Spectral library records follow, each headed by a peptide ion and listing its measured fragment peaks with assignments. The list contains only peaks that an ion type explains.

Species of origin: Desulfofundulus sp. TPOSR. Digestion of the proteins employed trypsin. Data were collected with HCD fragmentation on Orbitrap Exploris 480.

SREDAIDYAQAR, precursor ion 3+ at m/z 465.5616
(101.072 10%) (imm. Q)
(136.076 42%) (imm. Y)
(175.119 18%) (y1)
(246.158 9%) (y2)
(374.217 27%) (y3)
(445.253 52%) (y4)
(488.211 41%) (b4)
(559.249 100%) (b5)
(608.317 39%) (y5)
(672.334 16%) (b6)
(723.345 49%) (y6)
(787.363 45%) (b7)
Est. probability: 99%

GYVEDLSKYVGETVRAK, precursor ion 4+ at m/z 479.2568
(102.056 15%) (imm. E)
(129.102 29%) (y1-H2O)
(136.076 74%) (imm. Y)
(193.098 100%) (a2)
(201.124 31%) (y2-NH3)
(216.135 10%) (SK internal)
(221.094 15%) (b2)
(229.120 20%) (VE internal)
(245.079 6%) (ED internal)
(287.689 5%) (y5 2+)
(344.145 9%) (VED internal)
(511.788 8%) (y9 2+)
(532.296 7%) (y14 3+)
(565.311 10%) (y15 3+)
(574.368 22%) (y5)
(575.840 8%) (y10 2+)
(619.348 21%) (y11 2+)
(675.895 15%) (y12 2+)
(703.408 6%) (y6)
(724.412 6%) (y13-H2O 2+)
(733.406 37%) (y13 2+)
(742.420 7%) (y7-H2O)
(760.436 38%) (y7)
(789.419 6%) (y14-NH3 2+)
(797.933 33%) (y14 2+)
(859.501 14%) (y8)
(1022.567 15%) (y9)
Est. probability: 99%

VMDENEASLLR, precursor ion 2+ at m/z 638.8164
(102.056 11%) (imm. E)
(104.053 17%) (imm. M)
(175.121 31%) (y1)
(203.122 63%) (a2)
(231.117 10%) (b2)
(488.319 13%) (y4)
(559.359 25%) (y5)
(688.389 15%) (y6)
(802.440 26%) (y7)
(931.494 19%) (y8)
(1028.490 8%) (y9-H2O)
(1046.522 100%) (y9)
(1177.566 18%) (y10)
Est. probability: 99%

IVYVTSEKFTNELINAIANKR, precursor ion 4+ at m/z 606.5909
(102.055 5%) (imm. E)
(120.082 4%) (imm. F)
(136.076 40%) (imm. Y)
(175.120 8%) (y1)
(185.166 100%) (a2)
(213.161 41%) (b2)
(235.145 54%) (VY-CO internal)
(263.140 28%) (VY internal)
(301.195 4%) (y5 2+)
(336.714 4%) (y6 2+)
(364.187 5%) (YVT internal)
(376.224 10%) (b3)
(393.734 13%) (y7 2+)
(417.259 7%) (y3)
(450.277 8%) (y8 2+)
(488.296 32%) (y4)
(601.382 30%) (y5)
(616.676 4%) (y16 3+)
(650.356 15%) (y17 3+)
(650.690 22%) (y17 3+ iso1)
(672.418 25%) (y6)
(683.381 9%) (y18 3+)
(737.733 24%) (y19 3+)
(752.418 11%) (y13 2+)
(769.436 11%) (y7-NH3)
(786.461 85%) (y7)
(816.465 9%) (y14 2+)
(880.994 4%) (y15 2+)
(882.517 7%) (y8-NH3)
(899.547 33%) (y8)
(924.509 12%) (y16 2+)
(966.520 8%) (y17-NH3 2+)
(975.030 32%) (y17 2+)
(1012.628 6%) (y9)
(1024.567 8%) (y18 2+)
Est. probability: 99%